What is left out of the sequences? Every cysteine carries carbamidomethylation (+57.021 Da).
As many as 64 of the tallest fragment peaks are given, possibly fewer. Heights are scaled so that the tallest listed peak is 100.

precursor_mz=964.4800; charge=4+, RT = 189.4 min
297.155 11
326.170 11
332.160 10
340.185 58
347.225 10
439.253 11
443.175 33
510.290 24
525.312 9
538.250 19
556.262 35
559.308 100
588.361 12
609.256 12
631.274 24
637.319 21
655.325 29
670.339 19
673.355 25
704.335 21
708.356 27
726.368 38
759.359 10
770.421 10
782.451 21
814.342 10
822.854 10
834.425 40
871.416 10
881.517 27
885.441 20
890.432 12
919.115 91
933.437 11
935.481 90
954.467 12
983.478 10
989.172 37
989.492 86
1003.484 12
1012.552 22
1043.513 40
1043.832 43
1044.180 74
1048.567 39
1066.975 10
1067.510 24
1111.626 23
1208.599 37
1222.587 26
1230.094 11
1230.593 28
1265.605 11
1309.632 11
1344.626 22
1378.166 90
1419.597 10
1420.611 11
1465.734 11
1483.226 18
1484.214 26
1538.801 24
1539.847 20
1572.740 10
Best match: DTPELVAYPLPQASSSYMHGGNPSGSVVMVSGLHQLK isolated at M+1
Estimated confidence: high
PTMs: none
Elemental formula: C169H265N45O54S2
Calculated monoisotopic mass: 3852.8815 Da
Share of listed intensity explained: 46%
Bonds covered: 13 of 36
Order not fixed by the main ion series: D1-E4, P9-L10, P11-Q12, S14-V27, S31-L33, H34-K37
Labelled peaks:
  525.312 y4
  782.451 y7 +SGL
  881.517 y8 +V
  1012.552 y9 +M
  1111.626 y10 +V
  1230.094 y24(2+)
  1265.605 y25(2+) +A
  1378.166 y27(2+) +PQ
  919.115 y27(3+)
  1483.226 y29(2+) +PL
  989.172 y29(3+)
  1043.513 y30(3+) +Y
  443.175 b4
  556.262 b5 +L
  655.325 b6 +V
  726.368 b7 +A
  538.250 b5-H2O
  637.319 b6-H2O
  708.356 b7-H2O
  871.416 b8-H2O
  1465.734 b14-NH3
  297.155 int PQA
  332.160 int AYP
  340.185 int PEL
  439.253 int PELV
  510.290 int PELVA
  673.355 int PELVAY
  1230.593 y24(2+) iso1

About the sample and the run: The sample derives from Homo sapiens. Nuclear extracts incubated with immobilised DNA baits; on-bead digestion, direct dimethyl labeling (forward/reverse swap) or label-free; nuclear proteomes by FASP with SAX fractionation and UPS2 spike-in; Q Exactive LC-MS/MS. Experimental condition: strain: K562; treatment: none (nuclear proteome); extract: nuclear extract, FASP digest; method: label-free, UPS2 spike-in. Digestion of the proteins employed trypsin. Note that fragmentation was by HCD.